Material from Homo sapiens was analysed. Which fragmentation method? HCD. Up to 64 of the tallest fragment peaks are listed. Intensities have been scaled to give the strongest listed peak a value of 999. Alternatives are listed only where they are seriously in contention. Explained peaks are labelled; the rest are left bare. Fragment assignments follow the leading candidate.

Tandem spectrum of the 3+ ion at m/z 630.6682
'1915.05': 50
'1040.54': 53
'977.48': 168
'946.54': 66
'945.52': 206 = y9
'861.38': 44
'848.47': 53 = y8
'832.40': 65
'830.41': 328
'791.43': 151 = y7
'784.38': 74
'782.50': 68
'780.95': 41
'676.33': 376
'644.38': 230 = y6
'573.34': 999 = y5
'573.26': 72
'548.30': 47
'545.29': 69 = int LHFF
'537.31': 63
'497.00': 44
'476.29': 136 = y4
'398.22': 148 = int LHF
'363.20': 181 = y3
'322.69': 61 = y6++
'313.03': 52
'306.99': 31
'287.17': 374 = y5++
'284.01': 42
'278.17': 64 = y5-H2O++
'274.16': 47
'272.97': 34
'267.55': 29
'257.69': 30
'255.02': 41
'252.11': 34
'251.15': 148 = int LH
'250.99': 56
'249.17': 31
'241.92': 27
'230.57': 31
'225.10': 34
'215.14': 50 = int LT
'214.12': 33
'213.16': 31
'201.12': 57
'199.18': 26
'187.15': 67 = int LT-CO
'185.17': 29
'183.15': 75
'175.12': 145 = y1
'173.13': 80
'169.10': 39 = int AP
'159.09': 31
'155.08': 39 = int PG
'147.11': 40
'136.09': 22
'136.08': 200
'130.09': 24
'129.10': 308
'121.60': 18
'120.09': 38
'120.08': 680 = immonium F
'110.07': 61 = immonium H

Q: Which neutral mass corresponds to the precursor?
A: 1888.983 Da. Working: subtract the proton mass 1.00728 from the m/z, then multiply by 3.

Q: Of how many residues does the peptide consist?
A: Length: 16 residues.

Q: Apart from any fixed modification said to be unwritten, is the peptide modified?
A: Yes - oxidation on M7.

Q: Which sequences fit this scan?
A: PRLHFFM[Oxidation]PGFAPLTSR
Certainty: 90%

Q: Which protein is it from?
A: Tubulin beta-4A chain (TUBB4A, P04350), residues 261 to 276 (not unique: other genes encoding it, 7).

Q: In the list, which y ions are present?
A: y1, y3, y4, y5, y6, y7, y8 and y9.

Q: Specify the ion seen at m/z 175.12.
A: Ion y1 is the peak at m/z 175.12: the last residue (R), charge 1+.